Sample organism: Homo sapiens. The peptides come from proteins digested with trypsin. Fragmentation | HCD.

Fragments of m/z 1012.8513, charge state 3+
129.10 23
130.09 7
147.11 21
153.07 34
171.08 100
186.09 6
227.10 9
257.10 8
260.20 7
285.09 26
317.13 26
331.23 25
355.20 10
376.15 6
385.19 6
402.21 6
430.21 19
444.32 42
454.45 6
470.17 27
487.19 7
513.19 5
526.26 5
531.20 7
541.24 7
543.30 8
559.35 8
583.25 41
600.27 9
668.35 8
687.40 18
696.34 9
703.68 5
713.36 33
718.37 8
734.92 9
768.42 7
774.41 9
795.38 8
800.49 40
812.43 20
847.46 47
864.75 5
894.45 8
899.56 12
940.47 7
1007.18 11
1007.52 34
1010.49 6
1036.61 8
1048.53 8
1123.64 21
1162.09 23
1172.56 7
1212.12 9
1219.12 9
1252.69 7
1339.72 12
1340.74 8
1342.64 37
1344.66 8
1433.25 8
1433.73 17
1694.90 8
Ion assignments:
* 147.11 = y1 +K
* 260.20 = y2 +L
* 331.23 = y3 +A
* 444.32 = y4 +I
* 559.35 = y5 +D
* 687.40 = y6 +Q
* 800.49 = y7 +I
* 899.56 = y8 +V
* 1036.61 = y9 +H
* 1123.64 = y10 +S
* 1252.69 = y11 +E
* 1339.72 = y12 +S
* 847.46 = y15^2 +PEK
* 1048.53 = y19^2
* 1162.09 = y21^2 +VQ
* 1433.25 = y26^2
* 129.10 = y1-18
* 130.09 = y1-17
* 285.09 = b2-18
* 470.17 = b4-18
* 583.25 = b5-18
* 696.34 = b6-18
* 1010.49 = b9-18
* 1344.66 = b24-18^2
* 1007.18 = precursor-17^3
* 186.09 = int GQ
* 227.10 = int PE
* 317.13 = int MGQ
* 355.20 = int PEK
* 430.21 = int MGQL
* 1007.52 = precursor-17^3+i
Candidate sequences:
* [Acetyl]-EMGQLIVQSAEDPEKSESHVIQDIALK	99%
Modifications: acetylation on the N-terminus | Chemical formula: C130H214N34O47S | Calculated mass: 3035.5121 Da | Protein: DENN domain-containing protein 10 (DENND10, Q8TCE6) | Organism: Homo sapiens | Precursor neutral mass: 3035.532 Da